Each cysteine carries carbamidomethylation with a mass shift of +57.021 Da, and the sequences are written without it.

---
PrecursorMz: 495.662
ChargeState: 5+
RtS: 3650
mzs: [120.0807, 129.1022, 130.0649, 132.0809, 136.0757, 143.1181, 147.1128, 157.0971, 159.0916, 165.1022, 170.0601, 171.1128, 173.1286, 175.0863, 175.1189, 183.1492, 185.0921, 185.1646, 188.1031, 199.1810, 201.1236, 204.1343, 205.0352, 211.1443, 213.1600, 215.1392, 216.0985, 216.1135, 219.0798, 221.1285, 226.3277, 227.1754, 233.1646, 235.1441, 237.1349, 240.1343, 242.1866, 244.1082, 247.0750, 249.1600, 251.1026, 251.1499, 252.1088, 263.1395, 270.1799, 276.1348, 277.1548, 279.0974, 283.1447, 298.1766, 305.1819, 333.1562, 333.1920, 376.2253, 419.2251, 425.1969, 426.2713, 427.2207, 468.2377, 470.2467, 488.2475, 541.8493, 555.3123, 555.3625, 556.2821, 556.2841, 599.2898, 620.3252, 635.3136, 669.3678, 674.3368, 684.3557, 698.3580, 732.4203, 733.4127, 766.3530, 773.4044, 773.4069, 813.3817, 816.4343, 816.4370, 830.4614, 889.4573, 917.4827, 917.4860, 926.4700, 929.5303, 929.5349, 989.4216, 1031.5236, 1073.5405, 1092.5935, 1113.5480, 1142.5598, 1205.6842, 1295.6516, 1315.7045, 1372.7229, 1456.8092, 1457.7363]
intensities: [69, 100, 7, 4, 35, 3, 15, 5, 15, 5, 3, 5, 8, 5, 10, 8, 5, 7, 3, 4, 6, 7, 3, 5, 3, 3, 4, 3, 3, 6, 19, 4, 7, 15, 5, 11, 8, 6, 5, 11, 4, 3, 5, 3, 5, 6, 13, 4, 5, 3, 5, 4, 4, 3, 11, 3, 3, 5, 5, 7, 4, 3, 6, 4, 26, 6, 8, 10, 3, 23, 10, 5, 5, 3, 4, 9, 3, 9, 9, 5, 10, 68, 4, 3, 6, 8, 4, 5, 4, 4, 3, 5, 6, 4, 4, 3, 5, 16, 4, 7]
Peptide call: LKFQGWEKPSLENTFIHNTGK (very strong)
PTMs: none | Monoisotopic mass: 2473.2754 Da | Share of listed intensity explained: 35% | Bonds covered: 12 of 20 | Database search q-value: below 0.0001 | Protein match: Receptor-type tyrosine-protein phosphatase zeta (Ptprz1, Q62656) | Residues: 80-100 | Protein's organism: Rattus norvegicus | Neutral mass: 2473.274 Da
Ions assigned:
- 147.1128: y1
- 204.1343: y2
- 305.1819: y3
- 419.2251: y4
- 556.2841: y5
- 669.3678: y6
- 816.4370: y7
- 917.4827: y8
- 1031.5236: y9
- 1457.7363: y13
- 242.1866: b2
- 889.4573: b7
- 129.1022: y1-H2O
- 1142.5598: y10-H2O
- 298.1766: PSL internal
- 333.1562: FQG internal
- 426.2713: KPSL internal
- 427.2207: PSLE internal
- 120.0807: imm F
- 159.0916: imm W
Likely interfering peptide: MDYFLDVESAHR, charge 3, m/z 494.89; its peaks: y1 175.1189, b2 247.0750, y4 470.2467, y5 599.2898, y6 698.3580, y7 813.3817, y8 926.4700, y9 1073.5405

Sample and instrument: Sample source (organism): Rattus norvegicus. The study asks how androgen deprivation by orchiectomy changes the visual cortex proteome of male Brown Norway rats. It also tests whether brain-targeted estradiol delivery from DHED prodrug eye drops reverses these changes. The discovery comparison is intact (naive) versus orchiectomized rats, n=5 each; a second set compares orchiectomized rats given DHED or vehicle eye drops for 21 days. Recorded for this sample: strain: Brown Norway; material: visual cortex. enzyme=trypsin. Instrument = Orbitrap Exploris 480.